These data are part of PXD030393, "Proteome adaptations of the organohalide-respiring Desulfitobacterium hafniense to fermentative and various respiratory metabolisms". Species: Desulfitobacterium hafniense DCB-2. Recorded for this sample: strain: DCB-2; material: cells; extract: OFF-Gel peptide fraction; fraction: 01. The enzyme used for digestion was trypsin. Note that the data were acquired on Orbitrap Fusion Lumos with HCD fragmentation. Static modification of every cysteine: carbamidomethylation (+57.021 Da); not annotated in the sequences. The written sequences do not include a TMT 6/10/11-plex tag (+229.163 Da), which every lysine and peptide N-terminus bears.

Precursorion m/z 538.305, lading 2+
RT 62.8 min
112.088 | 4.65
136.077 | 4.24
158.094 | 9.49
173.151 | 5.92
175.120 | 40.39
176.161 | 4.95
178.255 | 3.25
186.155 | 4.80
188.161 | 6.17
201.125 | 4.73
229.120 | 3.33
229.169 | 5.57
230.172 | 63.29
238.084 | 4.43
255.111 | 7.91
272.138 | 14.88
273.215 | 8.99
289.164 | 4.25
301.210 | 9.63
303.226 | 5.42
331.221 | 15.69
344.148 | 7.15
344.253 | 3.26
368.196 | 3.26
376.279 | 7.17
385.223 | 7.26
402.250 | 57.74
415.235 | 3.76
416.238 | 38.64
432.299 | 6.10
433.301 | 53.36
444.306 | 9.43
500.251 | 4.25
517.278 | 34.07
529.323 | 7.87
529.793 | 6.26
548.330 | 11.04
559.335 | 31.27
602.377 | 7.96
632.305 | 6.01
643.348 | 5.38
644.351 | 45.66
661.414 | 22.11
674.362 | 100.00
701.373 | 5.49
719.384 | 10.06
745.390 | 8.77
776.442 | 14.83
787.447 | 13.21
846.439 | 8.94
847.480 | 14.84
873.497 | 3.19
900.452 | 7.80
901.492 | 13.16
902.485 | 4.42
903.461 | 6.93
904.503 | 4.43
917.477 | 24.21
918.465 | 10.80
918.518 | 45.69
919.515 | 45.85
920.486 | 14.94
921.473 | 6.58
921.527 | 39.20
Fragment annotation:
y1: 175.120
y2: 289.164
y3: 402.250
y4: 517.278
y5: 632.305
y6: 745.390
b1: 331.221
b2: 444.306
b3: 559.335
b4: 674.362
b5: 787.447
b6: 901.492
y1-NH3: 158.094
y2-NH3: 272.138
y3-NH3: 385.223
y4-NH3: 500.251
a1: 303.226
a6: 873.497
precursor-NH3(2+): 529.793
internal-IDD: 344.148
R-NH3 immonium: 112.088
tag ion: 230.172
Peptide call: TIDDLNR, near certain, 99%
PTMs: only the fixed ones; Formula: C42[13C]4H79N12[15N]O16; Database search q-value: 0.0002; Precursor neutral mass: 1074.595 Da